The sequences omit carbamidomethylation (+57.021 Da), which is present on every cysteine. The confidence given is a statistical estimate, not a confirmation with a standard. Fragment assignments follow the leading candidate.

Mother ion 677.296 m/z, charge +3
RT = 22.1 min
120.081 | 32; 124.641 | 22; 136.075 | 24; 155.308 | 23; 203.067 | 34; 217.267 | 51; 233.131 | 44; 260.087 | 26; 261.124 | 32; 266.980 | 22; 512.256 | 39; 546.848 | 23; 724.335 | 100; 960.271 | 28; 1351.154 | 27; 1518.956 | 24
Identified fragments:
136.075  imm. Y
203.067  b2
233.131  internal PY-CO
260.087  b3
261.124  internal PY
512.256  y4
724.335  y6
Leading candidate: SDGTPYLDNDDIPDHAER
Assignment confidence: 60%
Measured neutral mass: 2028.866 Da

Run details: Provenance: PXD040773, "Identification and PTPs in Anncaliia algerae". Origin (species): Anncaliia algerae. The sample was digested using trypsin. Instrument: Q Exactive HF, HCD.